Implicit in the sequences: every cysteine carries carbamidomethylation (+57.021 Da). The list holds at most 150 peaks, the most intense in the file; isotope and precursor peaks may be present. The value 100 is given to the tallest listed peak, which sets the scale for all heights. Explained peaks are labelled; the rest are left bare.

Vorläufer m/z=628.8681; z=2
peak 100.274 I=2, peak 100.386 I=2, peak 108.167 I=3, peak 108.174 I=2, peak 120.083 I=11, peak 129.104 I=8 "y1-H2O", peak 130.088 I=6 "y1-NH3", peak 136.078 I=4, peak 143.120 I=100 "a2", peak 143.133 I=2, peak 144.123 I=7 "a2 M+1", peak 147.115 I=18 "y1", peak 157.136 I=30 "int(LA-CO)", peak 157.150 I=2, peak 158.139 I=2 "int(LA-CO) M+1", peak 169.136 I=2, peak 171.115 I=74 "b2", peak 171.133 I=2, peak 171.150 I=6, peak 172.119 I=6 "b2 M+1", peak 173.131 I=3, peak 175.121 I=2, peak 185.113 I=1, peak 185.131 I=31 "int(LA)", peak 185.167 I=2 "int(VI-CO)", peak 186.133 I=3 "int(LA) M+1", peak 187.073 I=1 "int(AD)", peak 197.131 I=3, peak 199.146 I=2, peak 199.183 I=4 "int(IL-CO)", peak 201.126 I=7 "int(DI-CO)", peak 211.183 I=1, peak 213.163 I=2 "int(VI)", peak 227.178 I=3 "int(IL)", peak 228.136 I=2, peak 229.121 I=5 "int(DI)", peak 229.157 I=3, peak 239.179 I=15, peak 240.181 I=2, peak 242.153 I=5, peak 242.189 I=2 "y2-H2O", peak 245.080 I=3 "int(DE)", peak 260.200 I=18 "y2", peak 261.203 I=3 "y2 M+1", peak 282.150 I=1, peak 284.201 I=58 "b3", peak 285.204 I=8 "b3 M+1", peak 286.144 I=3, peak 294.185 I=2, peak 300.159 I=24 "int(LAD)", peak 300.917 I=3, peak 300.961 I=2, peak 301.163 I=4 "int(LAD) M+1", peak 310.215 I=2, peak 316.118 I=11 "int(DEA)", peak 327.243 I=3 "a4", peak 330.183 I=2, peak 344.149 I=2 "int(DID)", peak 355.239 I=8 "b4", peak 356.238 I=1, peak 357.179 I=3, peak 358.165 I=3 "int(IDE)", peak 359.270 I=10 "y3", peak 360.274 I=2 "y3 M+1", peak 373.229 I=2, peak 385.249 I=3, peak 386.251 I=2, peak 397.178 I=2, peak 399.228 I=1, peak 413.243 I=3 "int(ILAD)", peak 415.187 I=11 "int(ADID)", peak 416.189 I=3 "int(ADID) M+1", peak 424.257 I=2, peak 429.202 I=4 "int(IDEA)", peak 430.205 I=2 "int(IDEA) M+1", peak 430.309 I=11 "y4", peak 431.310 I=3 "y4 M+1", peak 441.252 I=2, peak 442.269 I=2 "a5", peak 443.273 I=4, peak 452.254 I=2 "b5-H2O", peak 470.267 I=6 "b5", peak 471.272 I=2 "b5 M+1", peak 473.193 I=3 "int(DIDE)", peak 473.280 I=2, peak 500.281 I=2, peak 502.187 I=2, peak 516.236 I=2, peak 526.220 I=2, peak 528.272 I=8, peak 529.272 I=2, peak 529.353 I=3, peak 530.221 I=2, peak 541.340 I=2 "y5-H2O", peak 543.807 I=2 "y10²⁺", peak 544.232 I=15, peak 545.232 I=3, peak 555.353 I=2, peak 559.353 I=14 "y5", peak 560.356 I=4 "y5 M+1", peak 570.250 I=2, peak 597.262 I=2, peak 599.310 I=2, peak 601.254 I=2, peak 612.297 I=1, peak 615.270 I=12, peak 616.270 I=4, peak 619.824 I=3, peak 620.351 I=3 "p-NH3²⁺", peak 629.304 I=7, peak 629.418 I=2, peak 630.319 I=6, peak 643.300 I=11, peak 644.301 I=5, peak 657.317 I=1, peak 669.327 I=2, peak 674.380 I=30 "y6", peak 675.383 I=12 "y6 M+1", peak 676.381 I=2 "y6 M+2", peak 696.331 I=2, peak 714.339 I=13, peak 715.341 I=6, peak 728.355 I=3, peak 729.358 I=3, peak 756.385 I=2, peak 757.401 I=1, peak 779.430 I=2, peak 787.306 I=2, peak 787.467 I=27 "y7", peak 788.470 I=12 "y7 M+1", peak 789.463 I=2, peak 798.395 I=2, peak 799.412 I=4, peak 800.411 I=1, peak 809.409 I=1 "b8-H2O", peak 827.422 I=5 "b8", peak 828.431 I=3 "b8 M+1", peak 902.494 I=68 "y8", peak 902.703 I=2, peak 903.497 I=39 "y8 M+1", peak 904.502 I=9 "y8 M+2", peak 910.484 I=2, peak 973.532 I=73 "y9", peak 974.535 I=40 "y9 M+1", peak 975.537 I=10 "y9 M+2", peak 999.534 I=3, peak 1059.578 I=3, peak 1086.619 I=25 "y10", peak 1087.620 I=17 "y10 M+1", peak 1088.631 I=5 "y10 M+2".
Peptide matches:
1. GILADIDEAVIK	99%
Modifications: none
Calculated monoisotopic mass: 1255.7024 Da
Intensity explained: 77%
Bond coverage: 10 of 11
Source protein: Glutamyl-tRNA reductase (hemA, A0AAW9JNL3)
Observed mass: 1255.722 Da
Stretches of unproven order: G1-I2

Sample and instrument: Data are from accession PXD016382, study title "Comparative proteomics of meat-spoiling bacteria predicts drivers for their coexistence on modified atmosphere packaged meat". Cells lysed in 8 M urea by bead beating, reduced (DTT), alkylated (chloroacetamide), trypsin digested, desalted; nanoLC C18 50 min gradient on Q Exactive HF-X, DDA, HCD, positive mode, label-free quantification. Experimental condition: material: bacterial cells; medium: meat simulation medium; time: exponential growth phase. Digestion enzyme: trypsin. Mass spectrometer: Q Exactive HF-X. Fragmentation method: HCD.